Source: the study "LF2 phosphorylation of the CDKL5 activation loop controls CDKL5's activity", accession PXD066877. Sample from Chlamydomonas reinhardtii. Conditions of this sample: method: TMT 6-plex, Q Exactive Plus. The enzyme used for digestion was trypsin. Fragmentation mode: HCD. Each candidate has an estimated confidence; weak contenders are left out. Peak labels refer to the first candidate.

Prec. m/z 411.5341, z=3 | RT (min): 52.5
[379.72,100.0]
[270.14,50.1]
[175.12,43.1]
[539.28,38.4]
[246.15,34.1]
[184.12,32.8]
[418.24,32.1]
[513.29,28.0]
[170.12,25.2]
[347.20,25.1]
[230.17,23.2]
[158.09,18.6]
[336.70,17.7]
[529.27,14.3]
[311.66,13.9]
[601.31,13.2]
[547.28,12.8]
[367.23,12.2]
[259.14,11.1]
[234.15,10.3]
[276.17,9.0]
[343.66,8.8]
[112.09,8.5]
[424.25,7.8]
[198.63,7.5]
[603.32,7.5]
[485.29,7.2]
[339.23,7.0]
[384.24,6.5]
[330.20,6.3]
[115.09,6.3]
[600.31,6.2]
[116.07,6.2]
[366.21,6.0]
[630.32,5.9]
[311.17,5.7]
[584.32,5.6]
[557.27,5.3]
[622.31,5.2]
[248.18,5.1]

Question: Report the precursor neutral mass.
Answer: 1231.580 Da = 3 × (m/z − 1.00728).

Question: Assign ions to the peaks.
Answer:
- y_1, 175.12
- y_2, 276.17
- y_3, 347.20
- y_4, 418.24
- y_5, 547.28
- b_1, 367.23
- b_1²⁺, 184.12
- b_2, 424.25
- b_3, 539.28
- b_3²⁺, 270.14
- b_4²⁺, 343.66
- y_1-NH3, 158.09
- y_2-NH3, 259.14
- y_5-H2O, 529.27
- y_6-CH4SO, 630.32
- b_4-CH4SO, 622.31
- a_1, 339.23
- imm R-NH3, 112.09
- intact tag, 230.17

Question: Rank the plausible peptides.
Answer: [TMT6plex]-HGDM[Oxidation]EAATR
Certainty: firm, 99%
Could also be: none close